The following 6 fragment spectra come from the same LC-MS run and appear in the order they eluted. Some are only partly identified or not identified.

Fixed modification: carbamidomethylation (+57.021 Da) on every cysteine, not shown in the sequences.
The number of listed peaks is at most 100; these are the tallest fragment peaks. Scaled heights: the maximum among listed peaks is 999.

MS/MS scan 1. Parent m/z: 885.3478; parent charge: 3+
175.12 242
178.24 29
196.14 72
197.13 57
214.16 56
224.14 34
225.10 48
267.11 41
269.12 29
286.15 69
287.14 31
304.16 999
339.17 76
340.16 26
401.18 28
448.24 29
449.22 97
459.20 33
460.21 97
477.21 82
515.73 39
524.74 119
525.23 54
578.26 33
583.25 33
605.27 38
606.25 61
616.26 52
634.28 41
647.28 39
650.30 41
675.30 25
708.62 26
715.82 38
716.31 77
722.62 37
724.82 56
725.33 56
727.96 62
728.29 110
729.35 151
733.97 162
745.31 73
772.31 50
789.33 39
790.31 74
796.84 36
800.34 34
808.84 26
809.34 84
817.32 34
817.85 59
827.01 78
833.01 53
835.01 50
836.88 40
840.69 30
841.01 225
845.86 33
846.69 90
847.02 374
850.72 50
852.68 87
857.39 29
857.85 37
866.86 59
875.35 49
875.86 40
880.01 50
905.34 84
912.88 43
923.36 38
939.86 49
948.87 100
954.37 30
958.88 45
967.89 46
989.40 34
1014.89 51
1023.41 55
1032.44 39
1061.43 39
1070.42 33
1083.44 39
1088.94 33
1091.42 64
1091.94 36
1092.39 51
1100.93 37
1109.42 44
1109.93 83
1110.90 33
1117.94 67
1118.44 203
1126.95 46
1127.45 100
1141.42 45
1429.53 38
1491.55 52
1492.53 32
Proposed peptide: QLDHES(+79.97)DDADREDEERSQDER 0.90
Cleavages seen: 8 of 20
Stretches of unproven order: Q1-D8, A9-D10, R11-E12, E15-R16, S17-D19
Assigned peaks: 304.16 = y2, 175.12 = y1, 524.74 = y8^2, 1127.45 = b19-H3PO4^2 isotope, 460.21 = y7^2, 852.68 = parent-H3PO4^3, 809.34 = y13-NH3^2, 1109.93 = b18-H2O^2 isotope, 477.21 = b4-NH3, 716.31 = y11-NH3^2, 339.17 = b3-H2O, 286.15 = y2-H2O, 606.25 = b5-NH3, 817.85 = y13^2, 866.86 = y14-NH3^2, 724.82 = y11^2, 725.33 = y11^2 isotope, 214.16 = a2, 616.26 = y5-H2O, 1491.55 = b12, 1126.95 = b19-H3PO4^2, 1109.42 = b18-H2O^2, 267.11 = int(HE), 634.28 = y5, 515.73 = y8-H2O^2, 715.82 = y11-H2O^2, 605.27 = b5-H2O, 224.14 = b2-H2O, 287.14 = y2-NH3, 401.18 = y3-H2O, 808.84 = y13-H2O^2

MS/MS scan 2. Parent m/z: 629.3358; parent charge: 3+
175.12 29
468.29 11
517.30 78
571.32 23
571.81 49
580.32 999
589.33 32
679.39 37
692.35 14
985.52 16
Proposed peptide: none found

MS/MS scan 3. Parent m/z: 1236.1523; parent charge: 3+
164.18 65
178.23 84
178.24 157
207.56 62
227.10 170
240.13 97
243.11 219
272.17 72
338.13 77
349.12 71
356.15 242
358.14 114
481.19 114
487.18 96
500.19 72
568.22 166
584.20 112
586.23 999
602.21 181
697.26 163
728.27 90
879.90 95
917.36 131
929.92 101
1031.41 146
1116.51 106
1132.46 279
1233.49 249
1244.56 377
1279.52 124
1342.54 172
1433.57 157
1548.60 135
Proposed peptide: SKAQKENS(+79.97)MEEPEEMDSQDAETTNTTEPMDHS 0.45; else S(+79.97)KAQKENSMEEPEEMDSQDAETTNTTEPMDHS 0.45
Localization is not certain.
Assigned peaks (first sequence): 586.23 = y5, 1244.56 = b11-H3PO4, 1132.46 = y10, 1233.49 = y11, 356.15 = int(EEP), 243.11 = y2, 602.21 = int(PEEMD), 1342.54 = b11, 227.10 = int(EP), 568.22 = y5-H2O, 697.26 = y6-H2O, 1433.57 = y13, 1031.41 = y9, 1548.60 = y14, 917.36 = y8, 481.19 = int(PMDH), 358.14 = y3, 487.18 = int(MEEP), 338.13 = int(EEP-H2O)

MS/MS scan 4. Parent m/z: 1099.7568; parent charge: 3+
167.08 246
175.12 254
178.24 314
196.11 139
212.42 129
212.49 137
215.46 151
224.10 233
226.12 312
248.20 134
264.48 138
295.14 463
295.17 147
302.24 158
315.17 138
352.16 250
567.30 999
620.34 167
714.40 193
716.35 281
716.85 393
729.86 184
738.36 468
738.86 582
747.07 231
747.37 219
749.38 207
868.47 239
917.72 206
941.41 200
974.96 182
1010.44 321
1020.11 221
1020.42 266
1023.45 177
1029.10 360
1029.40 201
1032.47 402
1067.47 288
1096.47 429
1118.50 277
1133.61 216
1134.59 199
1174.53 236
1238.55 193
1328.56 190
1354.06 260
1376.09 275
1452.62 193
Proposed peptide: GPAGS(+79.97)PCEEGDDVEEDGT(+79.97)SDLRDEASSVTR 0.50; else GPAGS(+79.97)PCEEGDDVEEDGTS(+79.97)DLRDEASSVTR 0.35
Localization is not certain.
Assigned peaks (first sequence): 567.30 = y10^2, 738.86 = y14-H3PO4^2 isotope, 738.36 = y14-H3PO4^2, 226.12 = b3, 175.12 = y1, 352.16 = b5-H3PO4, 1133.61 = y10, 749.38 = y7, 1023.45 = y18^2, 620.34 = y6

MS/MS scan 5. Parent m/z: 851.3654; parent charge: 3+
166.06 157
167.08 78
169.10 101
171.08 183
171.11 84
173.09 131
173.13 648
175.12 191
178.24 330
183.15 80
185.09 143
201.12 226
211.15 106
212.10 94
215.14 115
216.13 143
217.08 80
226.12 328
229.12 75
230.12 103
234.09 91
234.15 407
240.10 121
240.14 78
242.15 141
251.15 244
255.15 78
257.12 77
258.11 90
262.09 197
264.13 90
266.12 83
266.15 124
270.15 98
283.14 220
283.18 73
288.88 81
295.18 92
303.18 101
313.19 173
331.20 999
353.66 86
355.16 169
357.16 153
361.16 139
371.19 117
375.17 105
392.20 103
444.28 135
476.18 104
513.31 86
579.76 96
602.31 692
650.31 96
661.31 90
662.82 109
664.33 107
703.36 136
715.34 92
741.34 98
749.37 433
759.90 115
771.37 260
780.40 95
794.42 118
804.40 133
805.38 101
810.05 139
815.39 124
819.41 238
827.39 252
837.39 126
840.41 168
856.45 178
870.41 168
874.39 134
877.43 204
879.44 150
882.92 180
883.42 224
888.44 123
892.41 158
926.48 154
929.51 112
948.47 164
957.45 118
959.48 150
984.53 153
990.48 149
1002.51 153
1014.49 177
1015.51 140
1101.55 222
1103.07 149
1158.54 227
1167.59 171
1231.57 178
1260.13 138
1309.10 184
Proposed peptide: SICTLQIT(+79.97)DT(+79.97)TGSHQFPAMQR 0.30; else SICTLQIT(+79.97)DTT(+79.97)GSHQFPAMQR 0.20; else SICT(+79.97)LQIT(+79.97)DTTGSHQFPAMQR 0.15; else SICTLQITDT(+79.97)T(+79.97)GSHQFPAMQR 0.15; else another sequence or form 0.20
Localization is not certain.
Assigned peaks (first sequence): 602.31 = y5, 173.13 = a2, 749.37 = y6, 1158.54 = y10, 201.12 = b2, 1101.55 = y9, 877.43 = y7, 175.12 = y1, 1014.49 = y8, 361.16 = b3, 303.18 = y2

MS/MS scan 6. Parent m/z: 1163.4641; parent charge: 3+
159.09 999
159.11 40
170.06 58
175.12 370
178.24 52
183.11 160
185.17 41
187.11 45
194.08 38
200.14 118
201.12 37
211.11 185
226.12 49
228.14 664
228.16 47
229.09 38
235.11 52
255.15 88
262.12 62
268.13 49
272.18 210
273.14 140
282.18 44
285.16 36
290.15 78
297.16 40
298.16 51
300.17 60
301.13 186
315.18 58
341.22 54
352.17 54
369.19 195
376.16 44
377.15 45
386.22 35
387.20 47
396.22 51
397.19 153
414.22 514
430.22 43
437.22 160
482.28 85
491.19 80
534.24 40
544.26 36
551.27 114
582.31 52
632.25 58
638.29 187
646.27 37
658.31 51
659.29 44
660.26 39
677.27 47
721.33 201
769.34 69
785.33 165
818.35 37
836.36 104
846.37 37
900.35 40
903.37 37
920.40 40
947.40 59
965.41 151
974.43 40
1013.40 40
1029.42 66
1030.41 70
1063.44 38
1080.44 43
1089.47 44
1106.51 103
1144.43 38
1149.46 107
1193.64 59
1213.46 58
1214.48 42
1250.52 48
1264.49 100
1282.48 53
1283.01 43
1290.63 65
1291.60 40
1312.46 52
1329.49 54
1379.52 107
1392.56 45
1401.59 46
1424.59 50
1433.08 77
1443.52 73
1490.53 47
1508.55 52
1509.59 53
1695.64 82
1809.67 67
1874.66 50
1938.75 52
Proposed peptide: LNWLSVDFNNWKDWEDDS(+79.97)DEDM(+15.99)SNFDR 0.90
Cleavages seen: 12 of 26
Stretches of unproven order: L1-N2, L4-D17
Assigned peaks: 159.09 = imm(W), 228.14 = b2, 414.22 = b3, 175.12 = y1, 272.18 = int(WL-CO), 721.33 = y6-CH4SO, 369.19 = int(WLS-H2O), 638.29 = y5, 301.13 = int(NW), 211.11 = b2-NH3, 785.33 = y6, 183.11 = int(LS-H2O), 437.22 = y3, 397.19 = b3-NH3, 965.41 = y8-CH4SO, 273.14 = int(NW-CO), 200.14 = a2, 551.27 = y4, 1379.52 = y21-H2O^2, 836.36 = y7-CH4SO, 491.19 = int(DFNN), 290.15 = y2, 1443.52 = y12-H3PO4, 1029.42 = y8, 262.12 = int(FN), 300.17 = int(WL), 315.18 = int(WK), 1213.46 = y10-H3PO4, 387.20 = int(WLS), 377.15 = int(DFN), 187.11 = int(SV), 376.16 = int(FNN), 1089.47 = b17^2, 1080.44 = y9-CH4SO, 430.22 = int(WKD), 159.11 = int(SV-CO), 900.35 = y7, 534.24 = y4-NH3, 229.09 = int(NN), 1144.43 = y9, 201.12 = int(LS), 544.26 = int(NWKD), 386.22 = a3

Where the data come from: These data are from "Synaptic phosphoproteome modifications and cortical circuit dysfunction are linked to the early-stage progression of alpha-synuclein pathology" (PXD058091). The sample originates from Mus musculus. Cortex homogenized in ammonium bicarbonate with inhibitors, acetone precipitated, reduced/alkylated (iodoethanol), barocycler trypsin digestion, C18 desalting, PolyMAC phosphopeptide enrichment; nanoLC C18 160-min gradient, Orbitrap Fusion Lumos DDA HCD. The sample: strain: C57; material: sensorimotor cortex homogenate; treatment: monomeric alpha-synuclein (control); time: 3 months post-injection; extract: phosphopeptide enrichment (PolyMAC). Digested with trypsin. Acquisition details: instrument Orbitrap Fusion Lumos, fragmentation HCD.